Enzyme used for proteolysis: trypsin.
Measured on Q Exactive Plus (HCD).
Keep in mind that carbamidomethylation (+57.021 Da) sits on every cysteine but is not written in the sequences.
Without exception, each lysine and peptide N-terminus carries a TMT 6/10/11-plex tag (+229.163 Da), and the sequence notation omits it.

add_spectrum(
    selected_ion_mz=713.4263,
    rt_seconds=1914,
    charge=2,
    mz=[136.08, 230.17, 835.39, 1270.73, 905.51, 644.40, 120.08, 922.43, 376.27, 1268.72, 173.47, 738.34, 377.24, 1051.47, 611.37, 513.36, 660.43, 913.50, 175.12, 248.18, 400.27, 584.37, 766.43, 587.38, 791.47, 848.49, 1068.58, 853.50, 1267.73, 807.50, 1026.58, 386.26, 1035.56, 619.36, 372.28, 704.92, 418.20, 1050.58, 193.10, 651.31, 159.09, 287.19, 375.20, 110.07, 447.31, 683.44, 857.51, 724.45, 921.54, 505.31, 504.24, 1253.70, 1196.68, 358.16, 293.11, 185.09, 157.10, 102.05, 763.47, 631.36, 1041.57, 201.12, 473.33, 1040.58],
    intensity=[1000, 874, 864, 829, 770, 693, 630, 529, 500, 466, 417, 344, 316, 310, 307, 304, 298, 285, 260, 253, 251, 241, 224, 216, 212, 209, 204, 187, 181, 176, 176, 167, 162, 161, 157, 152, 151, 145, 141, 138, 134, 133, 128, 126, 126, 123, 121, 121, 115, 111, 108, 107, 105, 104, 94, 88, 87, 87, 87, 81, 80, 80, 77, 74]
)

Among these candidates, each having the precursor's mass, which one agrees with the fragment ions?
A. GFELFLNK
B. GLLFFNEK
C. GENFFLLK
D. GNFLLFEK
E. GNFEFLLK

B, peptide GLLFFNEK. Count the b and y ions that match: 3 for A, 13 for B, 3 for C, 5 for D and 3 for E.

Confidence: secure
Labelled peaks: [(102.05, "immonium E"), (120.08, "immonium F"), (230.17, "cleaved tag"), (287.19, "b1"), (372.28, "a2"), (376.27, "y1"), (400.27, "b2"), (505.31, "y2"), (513.36, "b3"), (619.36, "y3"), (660.43, "b4"), (704.92, "p-NH3^2"), (766.43, "y4"), (807.50, "b5"), (913.50, "y5"), (921.54, "b6"), (1026.58, "y6"), (1050.58, "b7")]